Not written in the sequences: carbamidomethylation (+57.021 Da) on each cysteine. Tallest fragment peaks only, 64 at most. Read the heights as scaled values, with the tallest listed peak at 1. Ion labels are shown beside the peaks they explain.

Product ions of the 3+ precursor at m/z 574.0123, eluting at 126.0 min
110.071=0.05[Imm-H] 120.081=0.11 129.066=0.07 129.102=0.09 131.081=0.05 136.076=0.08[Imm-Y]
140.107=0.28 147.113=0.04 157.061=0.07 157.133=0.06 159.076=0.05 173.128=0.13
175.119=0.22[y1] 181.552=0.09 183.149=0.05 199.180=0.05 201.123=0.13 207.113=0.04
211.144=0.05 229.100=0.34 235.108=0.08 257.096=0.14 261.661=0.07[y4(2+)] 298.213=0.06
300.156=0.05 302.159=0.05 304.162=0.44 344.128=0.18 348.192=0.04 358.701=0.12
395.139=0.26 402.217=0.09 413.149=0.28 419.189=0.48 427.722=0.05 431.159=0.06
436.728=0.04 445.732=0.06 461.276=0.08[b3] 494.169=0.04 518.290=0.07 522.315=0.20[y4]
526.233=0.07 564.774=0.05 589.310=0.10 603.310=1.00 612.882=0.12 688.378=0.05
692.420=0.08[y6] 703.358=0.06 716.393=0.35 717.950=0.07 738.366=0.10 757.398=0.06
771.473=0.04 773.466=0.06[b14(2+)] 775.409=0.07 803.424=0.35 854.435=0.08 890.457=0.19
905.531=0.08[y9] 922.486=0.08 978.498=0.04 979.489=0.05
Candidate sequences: {"LYK(prop)ILQGGVGIPHIR": "less likely, 30%"}

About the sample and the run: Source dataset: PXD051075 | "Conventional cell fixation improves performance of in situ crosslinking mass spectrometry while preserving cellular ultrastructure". The study covers Escherichia coli and Homo sapiens. Experimental condition: strain: A549; material: cells; treatment: 4% formaldehyde fixation; dose: 1 mM labeling reagent; time: 30 min labeling; medium: Ham's F-12K with 10% FBS. The enzyme used for digestion was trypsin. Acquisition details: instrument Orbitrap Eclipse, fragmentation HCD.